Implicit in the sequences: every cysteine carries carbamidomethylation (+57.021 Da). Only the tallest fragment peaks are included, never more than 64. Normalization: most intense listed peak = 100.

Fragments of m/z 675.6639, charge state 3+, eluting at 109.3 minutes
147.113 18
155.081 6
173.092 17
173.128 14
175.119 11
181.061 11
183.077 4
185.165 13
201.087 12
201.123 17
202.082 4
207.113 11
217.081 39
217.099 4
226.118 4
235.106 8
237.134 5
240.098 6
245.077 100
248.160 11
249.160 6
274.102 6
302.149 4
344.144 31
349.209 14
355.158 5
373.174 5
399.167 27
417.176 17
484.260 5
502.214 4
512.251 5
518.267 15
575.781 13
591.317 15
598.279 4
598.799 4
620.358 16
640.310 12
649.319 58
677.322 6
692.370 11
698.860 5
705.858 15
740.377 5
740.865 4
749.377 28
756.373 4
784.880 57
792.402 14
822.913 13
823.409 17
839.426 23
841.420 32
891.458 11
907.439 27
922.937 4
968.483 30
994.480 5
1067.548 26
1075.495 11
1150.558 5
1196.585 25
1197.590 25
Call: DEVIGDTVEVEFTSSNKR
Reliability: secure
Chemical formula: C85H137N23O34; Bond coverage: 12 of 17; Protein's organism: Homo sapiens; Precursor neutral mass: 2023.970 Da; Residues whose order the peaks leave open: D1-E2, T7-V8, S14-K17
Peak assignments:
147.113 18 n/a
155.081 6 n/a
173.092 17 n/a
173.128 14 int. TV-CO
175.119 11 y1+
181.061 11 n/a
183.077 4 n/a
185.165 13 n/a
201.087 12 n/a
201.123 17 int. TV
202.082 4 int. SN
207.113 11 n/a
217.081 39 a2+
217.099 4 n/a
226.118 4 n/a
235.106 8 n/a
237.134 5 n/a
240.098 6 n/a
245.077 100 b2+
248.160 11 n/a
249.160 6 n/a
274.102 6 int. GDT
302.149 4 n/a
344.144 31 b3+
349.209 14 n/a
355.158 5 n/a
373.174 5 int. GDTV
399.167 27 n/a
417.176 17 n/a
484.260 5 n/a
502.214 4 n/a
512.251 5 n/a
518.267 15 n/a
575.781 13 n/a
591.317 15 y5+
598.279 4 n/a
598.799 4 y10++
620.358 16 n/a
640.310 12 n/a
649.319 58 n/a
677.322 6 n/a
692.370 11 y6+
698.860 5 y12++
705.858 15 n/a
740.377 5 n/a
740.865 4 n/a
749.377 28 n/a
756.373 4 y13++
784.880 57 y14++
792.402 14 n/a
822.913 13 n/a
823.409 17 n/a
839.426 23 y7+
841.420 32 y15++
891.458 11 n/a
907.439 27 n/a
922.937 4 n/a
968.483 30 y8+
994.480 5 n/a
1067.548 26 y9+
1075.495 11 n/a
1150.558 5 n/a
1196.585 25 y10+
1197.590 25 y10+ isotope

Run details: Taxon: Homo sapiens. The proteins were cleaved with trypsin. Peptides were fragmented with HCD.